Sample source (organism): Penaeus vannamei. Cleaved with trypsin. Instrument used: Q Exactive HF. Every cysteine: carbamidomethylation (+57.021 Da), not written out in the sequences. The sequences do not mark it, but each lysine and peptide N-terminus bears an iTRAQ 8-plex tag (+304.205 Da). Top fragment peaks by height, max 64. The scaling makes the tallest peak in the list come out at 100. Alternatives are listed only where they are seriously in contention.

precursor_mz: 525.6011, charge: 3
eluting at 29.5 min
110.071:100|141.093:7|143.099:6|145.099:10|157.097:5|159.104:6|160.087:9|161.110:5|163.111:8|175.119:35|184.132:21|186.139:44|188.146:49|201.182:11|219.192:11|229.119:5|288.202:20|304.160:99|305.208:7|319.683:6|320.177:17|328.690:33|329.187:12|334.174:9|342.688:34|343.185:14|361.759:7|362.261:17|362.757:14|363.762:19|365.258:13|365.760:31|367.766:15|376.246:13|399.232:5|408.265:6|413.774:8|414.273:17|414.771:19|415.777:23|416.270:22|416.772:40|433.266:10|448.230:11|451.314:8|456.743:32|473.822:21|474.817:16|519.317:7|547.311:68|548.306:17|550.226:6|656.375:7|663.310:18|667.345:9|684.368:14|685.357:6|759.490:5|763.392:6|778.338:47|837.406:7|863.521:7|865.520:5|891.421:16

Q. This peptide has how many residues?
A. It contains 11 residues.

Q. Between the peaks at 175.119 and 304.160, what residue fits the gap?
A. The gap is 129.041, which matches glutamate (E), residue mass 129.043.

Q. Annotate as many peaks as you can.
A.
m/z 175.119: y1 +R
m/z 304.160: y2 +E
m/z 550.226: y4 +MN(deam)
m/z 663.310: y5 +I
m/z 778.338: y6 +D
m/z 891.421: y7 +I
m/z 376.246: b1 +A
m/z 433.266: b2 +G
m/z 547.311: b3 +N
m/z 684.368: b4 +H
m/z 342.688: b4^2
m/z 399.232: b5^2 +I
m/z 456.743: b6^2 +D
m/z 667.345: b4-17
m/z 334.174: b4-17^2
m/z 448.230: b6-17^2
m/z 519.317: a3
m/z 656.375: a4
m/z 229.119: internal ID
m/z 110.071: H immonium
m/z 305.208: cleaved tag

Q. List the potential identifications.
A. AGNHIDIMN(deam)ER, probability 0.99

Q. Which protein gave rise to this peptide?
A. Hemocyanin subunit L1 (A0A059TGC6), residues 332 to 342; the same sequence is also encoded elsewhere (other genes: 8).